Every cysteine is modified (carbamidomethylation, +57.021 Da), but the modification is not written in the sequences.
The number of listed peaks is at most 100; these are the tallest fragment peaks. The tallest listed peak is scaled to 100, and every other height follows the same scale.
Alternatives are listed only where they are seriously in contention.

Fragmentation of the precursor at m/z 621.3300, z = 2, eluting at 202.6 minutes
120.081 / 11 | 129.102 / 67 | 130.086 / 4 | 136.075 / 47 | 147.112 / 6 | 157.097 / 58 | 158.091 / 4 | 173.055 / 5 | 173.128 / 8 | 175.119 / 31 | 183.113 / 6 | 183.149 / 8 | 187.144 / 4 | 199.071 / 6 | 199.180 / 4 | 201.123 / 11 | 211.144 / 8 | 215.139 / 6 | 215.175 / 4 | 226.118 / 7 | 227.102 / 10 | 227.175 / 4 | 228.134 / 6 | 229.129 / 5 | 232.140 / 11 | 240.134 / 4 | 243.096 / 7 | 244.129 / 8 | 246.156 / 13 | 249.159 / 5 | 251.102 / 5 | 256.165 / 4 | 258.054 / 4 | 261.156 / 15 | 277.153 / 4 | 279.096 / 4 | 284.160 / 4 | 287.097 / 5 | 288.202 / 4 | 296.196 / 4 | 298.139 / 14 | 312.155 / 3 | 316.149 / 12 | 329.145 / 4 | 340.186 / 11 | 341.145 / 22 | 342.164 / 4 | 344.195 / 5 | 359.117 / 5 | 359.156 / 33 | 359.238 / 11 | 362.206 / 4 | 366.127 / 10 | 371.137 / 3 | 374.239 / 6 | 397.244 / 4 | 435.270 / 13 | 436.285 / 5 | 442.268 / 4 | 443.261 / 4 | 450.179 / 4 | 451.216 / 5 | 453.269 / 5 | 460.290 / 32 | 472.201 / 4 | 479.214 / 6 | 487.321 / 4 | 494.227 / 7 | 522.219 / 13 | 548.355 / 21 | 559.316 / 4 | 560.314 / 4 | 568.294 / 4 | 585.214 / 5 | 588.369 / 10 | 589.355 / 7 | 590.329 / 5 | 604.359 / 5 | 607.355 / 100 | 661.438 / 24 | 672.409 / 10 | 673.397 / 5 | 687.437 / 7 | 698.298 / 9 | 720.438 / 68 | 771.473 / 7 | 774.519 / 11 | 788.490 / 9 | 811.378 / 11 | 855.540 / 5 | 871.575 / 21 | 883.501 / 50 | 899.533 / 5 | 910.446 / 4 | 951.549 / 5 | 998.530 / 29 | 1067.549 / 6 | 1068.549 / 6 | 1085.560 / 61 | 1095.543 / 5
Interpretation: [Carbamyl]-LSDYLFTLAR
Match confidence: 99%
Chemical formula: C57H88N14O17; Calculated monoisotopic mass: 1240.6452 Da; Matched intensity: 61%; From protein: Corrinoid adenosyltransferase MMAB (MMAB, Q96EY8); Location: 216-225; Measured neutral mass: 1240.645 Da
Peak identities: 120.081: F immonium; 129.102: a1; 136.075: Y immonium; 157.097: b1; 158.091: y1-NH3; 175.119: y1; 187.144: internal TL-CO; 215.139: internal TL; 226.118: b2-H2O; 229.129: y2-NH3; 244.129: b2; 246.156: y2; 249.159: internal YL-CO; 251.102: internal DY-CO; 277.153: internal YL; 279.096: internal DY; 341.145: b3-H2O; 344.195: internal LFT-H2O; 359.156: b3; 359.238: y3; 362.206: internal LFT; 366.127: internal SDY; 443.261: y4-NH3; 460.290: y4; 479.214: internal SDYL; 494.227: a4; 522.219: b4; 590.329: y5-NH3; 607.355: y5; 720.438: y6; 883.501: y7; 998.530: y8; 1085.560: y9

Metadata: Taxonomy: Homo sapiens. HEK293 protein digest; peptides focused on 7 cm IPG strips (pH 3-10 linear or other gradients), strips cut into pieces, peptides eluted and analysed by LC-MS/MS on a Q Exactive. Sample details: run type: fraction series; strain: HEK293; material: cells; dose: 250 µg peptide; fraction: 01. Proteins were digested with trypsin. Fragmentation was carried out by HCD.